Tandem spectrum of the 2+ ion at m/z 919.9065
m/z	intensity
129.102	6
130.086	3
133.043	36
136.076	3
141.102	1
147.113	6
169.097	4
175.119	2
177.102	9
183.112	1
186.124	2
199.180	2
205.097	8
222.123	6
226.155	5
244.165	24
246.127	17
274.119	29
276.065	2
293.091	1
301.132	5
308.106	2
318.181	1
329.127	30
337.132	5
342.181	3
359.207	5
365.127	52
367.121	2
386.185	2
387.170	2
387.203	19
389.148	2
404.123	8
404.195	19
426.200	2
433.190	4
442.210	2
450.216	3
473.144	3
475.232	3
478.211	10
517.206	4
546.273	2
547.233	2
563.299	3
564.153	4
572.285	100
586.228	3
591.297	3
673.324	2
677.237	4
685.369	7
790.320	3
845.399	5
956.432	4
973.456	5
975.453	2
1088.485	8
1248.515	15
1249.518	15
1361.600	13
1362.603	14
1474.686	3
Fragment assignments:
147.11 → y1 +K
244.17 → y2 +P
404.20 → y3 +C[Carbamidomethyl]
475.23 → y4 +A
572.29 → y5 +P
685.37 → y6 +I
845.40 → y7 +C[Carbamidomethyl]
973.46 → y8 +Q
1088.49 → y9 +D
1248.52 → y10 +C[Carbamidomethyl]
1361.60 → y11 +L
1474.69 → y12 +I
205.10 → b2 +GF
365.13 → b3 +C[Carbamidomethyl]
478.21 → b4 +I
591.30 → b5 +L
129.10 → y1-H2O
130.09 → y1-NH3
226.16 → y2-H2O
386.19 → y3-H2O
387.17 → y3-NH3
956.43 → y8-NH3
1249.52 → b10-H2O
177.10 → a2
337.13 → a3
450.22 → a4
563.30 → a5
141.10 → internal-PA-CO
169.10 → internal-PA
246.13 → internal-C[Carbamidomethyl]I-CO
274.12 → internal-C[Carbamidomethyl]I
276.07 → internal-C[Carbamidomethyl]D
308.11 → internal-FC[Carbamidomethyl]
329.13 → internal-PAC[Carbamidomethyl]
387.20 → internal-C[Carbamidomethyl]IL
389.15 → internal-LC[Carbamidomethyl]D
404.12 → internal-C[Carbamidomethyl]DQ
442.21 → internal-C[Carbamidomethyl]IPA
517.21 → internal-LC[Carbamidomethyl]DQ
547.23 → internal-C[Carbamidomethyl]ILC[Carbamidomethyl]
564.15 → internal-C[Carbamidomethyl]DQC[Carbamidomethyl]
133.04 → C(cam) immonium
1362.60 → y11 iso1
Possible peptides:
1. GFC[Carbamidomethyl]ILC[Carbamidomethyl]DQC[Carbamidomethyl]IPAC[Carbamidomethyl]PK, very strong, 99%
Modifications: carbamidomethylation on C3, carbamidomethylation on C6, carbamidomethylation on C9 and carbamidomethylation on C13 | Error: +0.1 ppm | Source protein: Polyferredoxin protein MvhB (mvhB, Q50784) | Protein positions: 392-406 | Taxon: Methanothermobacter thermautotrophicus

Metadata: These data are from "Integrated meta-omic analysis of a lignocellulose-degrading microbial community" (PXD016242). For digestion, trypsin was used. Run on Q Exactive, fragmented with HCD.